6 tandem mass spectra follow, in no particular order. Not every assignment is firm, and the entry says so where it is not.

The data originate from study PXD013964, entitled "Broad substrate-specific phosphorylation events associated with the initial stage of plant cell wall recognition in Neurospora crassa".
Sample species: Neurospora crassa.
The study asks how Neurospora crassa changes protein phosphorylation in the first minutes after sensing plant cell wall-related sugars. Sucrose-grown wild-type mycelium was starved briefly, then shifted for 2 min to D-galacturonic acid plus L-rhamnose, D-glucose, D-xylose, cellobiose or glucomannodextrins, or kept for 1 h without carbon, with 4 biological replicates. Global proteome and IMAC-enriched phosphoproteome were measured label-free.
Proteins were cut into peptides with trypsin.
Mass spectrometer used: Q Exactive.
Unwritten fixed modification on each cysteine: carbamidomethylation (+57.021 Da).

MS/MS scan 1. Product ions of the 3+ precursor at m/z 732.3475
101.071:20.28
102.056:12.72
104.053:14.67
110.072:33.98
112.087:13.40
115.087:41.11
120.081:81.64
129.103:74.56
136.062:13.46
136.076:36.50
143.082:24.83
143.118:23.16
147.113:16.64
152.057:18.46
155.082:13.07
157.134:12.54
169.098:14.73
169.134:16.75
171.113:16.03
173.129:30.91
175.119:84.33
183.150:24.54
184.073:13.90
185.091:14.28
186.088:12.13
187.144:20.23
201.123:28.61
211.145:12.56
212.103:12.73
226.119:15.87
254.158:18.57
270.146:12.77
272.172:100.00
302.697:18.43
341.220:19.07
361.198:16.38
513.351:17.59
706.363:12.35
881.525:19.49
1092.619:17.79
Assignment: AAGGGGGGSLGVYQHMNS(+79.97)PLKR via the M+1 peak (60%)
Peak labels: 101.071 is immonium Q, 104.053 is immonium M, 110.072 is immonium H, 112.087 is immonium R-NH3, 115.087 is a2+, 136.076 is immonium Y, 143.082 is b2+, 175.119 is y1+, 186.088 is internal AGG, 513.351 is y4+, 706.363 is y12-H3PO4++

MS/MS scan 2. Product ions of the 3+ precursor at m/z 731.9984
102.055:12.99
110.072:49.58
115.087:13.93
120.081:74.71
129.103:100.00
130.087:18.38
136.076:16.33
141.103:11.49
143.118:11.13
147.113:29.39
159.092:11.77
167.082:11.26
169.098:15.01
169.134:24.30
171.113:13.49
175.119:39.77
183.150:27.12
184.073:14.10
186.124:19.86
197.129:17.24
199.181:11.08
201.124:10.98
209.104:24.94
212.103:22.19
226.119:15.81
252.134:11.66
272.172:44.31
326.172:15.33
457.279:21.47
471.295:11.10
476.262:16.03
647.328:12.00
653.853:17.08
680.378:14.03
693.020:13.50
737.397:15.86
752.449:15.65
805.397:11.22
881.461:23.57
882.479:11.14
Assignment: KLEDLCPS(+79.97)THNM(+15.99)DVPNVK via the M+1 peak (20%) or KLEDLCPST(+79.97)HNM(+15.99)DVPNVK via the M+1 peak (20%)
Peak labels (first sequence): 102.055 is immonium E, 110.072 is immonium H, 129.103 is y1-H2O+, 130.087 is y1-NH3+, 147.113 is y1+, 457.279 is y4+

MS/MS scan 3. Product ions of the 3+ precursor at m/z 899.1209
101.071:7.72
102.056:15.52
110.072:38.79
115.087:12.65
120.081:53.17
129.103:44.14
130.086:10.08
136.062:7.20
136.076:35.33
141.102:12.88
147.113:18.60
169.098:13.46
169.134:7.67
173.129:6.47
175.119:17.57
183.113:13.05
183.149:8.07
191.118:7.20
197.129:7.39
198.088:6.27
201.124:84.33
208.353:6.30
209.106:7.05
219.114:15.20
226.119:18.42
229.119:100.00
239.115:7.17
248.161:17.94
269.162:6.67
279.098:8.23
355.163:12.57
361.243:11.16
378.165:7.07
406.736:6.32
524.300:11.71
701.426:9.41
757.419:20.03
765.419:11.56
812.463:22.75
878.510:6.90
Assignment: VEVDYLNGVHTFSPQEISAM(+15.99)VLTK via the M+2 peak (55%) or VEVDYLN(+0.98)GVHTFSPQEISAM(+15.99)VLTK via the M+1 peak (30%)
Peak labels (first sequence): 101.071 is immonium Q, 102.056 is immonium E, 110.072 is immonium H, 120.081 is immonium F, 129.103 is y1-H2O+, 130.086 is y1-NH3+, 136.076 is immonium Y, 147.113 is y1+, 201.124 is a2+, 226.119 is internal PQ, 229.119 is b2+, 239.115 is internal HT, 248.161 is y2+, 279.098 is internal DY, 355.163 is internal PQE, 361.243 is y3+, 378.165 is internal VDY, 765.419 is y7+, 878.510 is y8+

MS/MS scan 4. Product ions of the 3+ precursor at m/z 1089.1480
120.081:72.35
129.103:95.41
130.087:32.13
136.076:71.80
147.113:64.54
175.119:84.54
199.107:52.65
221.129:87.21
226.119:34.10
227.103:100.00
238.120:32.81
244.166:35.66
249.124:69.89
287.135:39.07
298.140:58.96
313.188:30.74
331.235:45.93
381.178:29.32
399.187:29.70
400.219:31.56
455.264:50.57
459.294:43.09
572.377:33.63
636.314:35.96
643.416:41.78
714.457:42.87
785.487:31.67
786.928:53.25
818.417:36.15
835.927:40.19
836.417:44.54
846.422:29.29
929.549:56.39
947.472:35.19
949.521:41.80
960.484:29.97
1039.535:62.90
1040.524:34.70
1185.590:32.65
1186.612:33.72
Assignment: TFYSSSAFS(+79.97)PSSETPEATSSGM(+15.99)GSAAALQALK via the M+1 peak (20%) or TFYSSSAFSPSSETPEATS(+79.97)SGM(+15.99)GSAAALQALK via the M+1 peak (15%) or TFYSSSAFSPSSETPEATSS(+79.97)GM(+15.99)GSAAALQALK via the M+1 peak (10%) or TFYSSSAFSPSSETPEAT(+79.97)SSGM(+15.99)GSAAALQALK via the M+1 peak (10%)
Peak labels (first sequence): 120.081 is immonium F, 129.103 is y1-H2O+, 130.087 is y1-NH3+, 136.076 is immonium Y, 147.113 is y1+, 221.129 is a2+, 249.124 is b2+, 287.135 is internal GSAA, 298.140 is internal PEA, 313.188 is internal ALQ, 331.235 is y3+, 399.187 is internal TPEA, 459.294 is y4+, 572.377 is y5+, 643.416 is y6+, 714.457 is y7+, 785.487 is y8+, 929.549 is y10+

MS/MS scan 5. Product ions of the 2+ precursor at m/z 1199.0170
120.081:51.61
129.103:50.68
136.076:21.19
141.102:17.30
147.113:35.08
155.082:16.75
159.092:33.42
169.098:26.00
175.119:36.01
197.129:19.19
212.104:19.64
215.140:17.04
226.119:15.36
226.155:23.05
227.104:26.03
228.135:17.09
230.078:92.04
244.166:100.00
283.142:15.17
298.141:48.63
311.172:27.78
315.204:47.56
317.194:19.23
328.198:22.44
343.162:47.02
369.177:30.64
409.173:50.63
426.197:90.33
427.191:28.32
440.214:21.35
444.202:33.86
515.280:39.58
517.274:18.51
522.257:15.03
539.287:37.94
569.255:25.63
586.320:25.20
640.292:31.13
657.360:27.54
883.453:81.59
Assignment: DNLTLWTS(+79.97)SDNGEPEAAAEAPK via the M+1 peak (30%) or DNLTLWT(+79.97)SSDNGEPEAAAEAPK via the M+1 peak (25%) or DNLTLWTSS(+79.97)DNGEPEAAAEAPK via the M+1 peak (25%)
Peak labels (first sequence): 129.103 is y1-H2O+, 141.102 is internal AP-CO, 147.113 is y1+, 159.092 is immonium W, 169.098 is internal AP, 197.129 is internal LT-H2O, 215.140 is internal LT, 226.155 is y2-H2O+, 227.104 is internal EP, 228.135 is internal NL, 230.078 is b2+, 244.166 is y2+, 298.141 is internal PEA, 315.204 is y3+, 343.162 is b3+, 369.177 is internal PEAA, 426.197 is b4-H2O+, 440.214 is internal PEAAA, 515.280 is y5+, 539.287 is b5-H2O+, 569.255 is internal PEAAAE, 586.320 is y6+, 657.360 is y7+, 883.453 is y9+

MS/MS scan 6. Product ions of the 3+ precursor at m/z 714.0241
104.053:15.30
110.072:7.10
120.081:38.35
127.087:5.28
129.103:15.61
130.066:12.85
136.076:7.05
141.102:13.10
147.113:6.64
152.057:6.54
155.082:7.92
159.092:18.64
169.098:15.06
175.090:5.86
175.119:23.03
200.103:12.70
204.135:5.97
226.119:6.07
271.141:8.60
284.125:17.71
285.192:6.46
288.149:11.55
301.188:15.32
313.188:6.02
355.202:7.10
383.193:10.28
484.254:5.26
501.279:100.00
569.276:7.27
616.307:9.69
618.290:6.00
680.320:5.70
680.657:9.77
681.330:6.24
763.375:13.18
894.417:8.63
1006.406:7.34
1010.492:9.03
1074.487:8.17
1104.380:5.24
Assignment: AGAIAPADVWIPAGNTGM(+15.99)EPGK via the M+1 peak (90%)
Share of listed intensity explained: 24%
Peak labels: 104.053 is immonium M, 129.103 is y1-H2O+, 147.113 is y1+, 159.092 is immonium W, 200.103 is b3+, 204.135 is y2+, 285.192 is a4+, 301.188 is y3+, 313.188 is b4+, 1010.492 is y11-CH4SO+, 1074.487 is y11+